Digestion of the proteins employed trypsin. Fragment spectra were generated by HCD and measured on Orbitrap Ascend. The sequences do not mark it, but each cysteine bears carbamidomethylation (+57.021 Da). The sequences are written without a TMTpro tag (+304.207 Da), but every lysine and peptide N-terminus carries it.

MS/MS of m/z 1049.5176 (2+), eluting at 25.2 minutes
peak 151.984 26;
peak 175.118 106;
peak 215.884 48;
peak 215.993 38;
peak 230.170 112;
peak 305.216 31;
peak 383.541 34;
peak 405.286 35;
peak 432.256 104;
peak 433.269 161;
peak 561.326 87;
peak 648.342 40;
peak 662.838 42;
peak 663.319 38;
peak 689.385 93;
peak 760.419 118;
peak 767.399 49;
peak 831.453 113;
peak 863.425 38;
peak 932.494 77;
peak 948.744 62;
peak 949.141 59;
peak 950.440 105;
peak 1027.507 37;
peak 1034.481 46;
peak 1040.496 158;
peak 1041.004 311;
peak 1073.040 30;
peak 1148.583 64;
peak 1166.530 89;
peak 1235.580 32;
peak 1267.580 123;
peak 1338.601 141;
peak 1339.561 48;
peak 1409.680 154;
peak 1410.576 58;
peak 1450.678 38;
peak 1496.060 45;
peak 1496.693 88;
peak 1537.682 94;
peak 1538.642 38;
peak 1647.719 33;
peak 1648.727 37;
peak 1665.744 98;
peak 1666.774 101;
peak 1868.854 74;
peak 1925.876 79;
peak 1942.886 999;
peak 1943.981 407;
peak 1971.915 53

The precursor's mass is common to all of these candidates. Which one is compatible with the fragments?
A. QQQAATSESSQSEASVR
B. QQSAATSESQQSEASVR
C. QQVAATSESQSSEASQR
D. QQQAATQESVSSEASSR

A fits best. b and y ions matched: 18 for A, 9 for B, 5 for C and 12 for D.

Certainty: 99%
Fragment assignments:
175.118,y1
432.256,y4
433.269,b1
561.326,b2
648.342,y6
689.385,b3
760.419,b4
831.453,b5
863.425,y8
932.494,b6
950.440,y9
1040.496,prec-H2O 2+
1041.004,prec-NH3 2+
1148.583,b8
1166.530,y11
1267.580,y12
1338.601,y13
1450.678,b11
1537.682,y15
1647.719,y16-H2O
1648.727,y16-NH3
1665.744,y16
1666.774,b13